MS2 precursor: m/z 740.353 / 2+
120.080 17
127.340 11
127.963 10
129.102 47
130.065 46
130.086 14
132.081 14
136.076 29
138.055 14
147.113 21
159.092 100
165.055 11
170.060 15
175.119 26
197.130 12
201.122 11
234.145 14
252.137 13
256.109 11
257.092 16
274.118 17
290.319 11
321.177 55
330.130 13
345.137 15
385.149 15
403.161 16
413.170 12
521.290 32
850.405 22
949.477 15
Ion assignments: {"147.113": "y1", "234.145": "y2", "321.177": "y3", "521.290": "y5", "850.405": "y8", "949.477": "y9", "274.118": "b2", "403.161": "b3", "129.102": "y1-H2O", "130.086": "y1-NH3", "256.109": "b2-H2O", "385.149": "b3-H2O", "201.122": "int VT", "330.130": "int VDD", "345.137": "int SEQ", "159.092": "immonium W"}
Interpretation: WSEQVDDVTVSSK, probability 99%
Modified residues: none | Chemical formula: C63H98N16O25 | Calculated mass: 1478.6889 Da | Bonds covered: 8 of 12 | Peptide ends: one end was not made by the enzyme | Residues whose order the peaks leave open: W1-S2, D6-V8, T9-V10

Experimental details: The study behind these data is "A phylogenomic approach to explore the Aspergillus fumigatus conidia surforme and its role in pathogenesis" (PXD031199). Conditions of this sample: material: conidial surface peptides (trypsin shaving); medium: potato dextrose agar. Cleavage enzyme: trypsin. Acquisition was done on Q Exactive HF.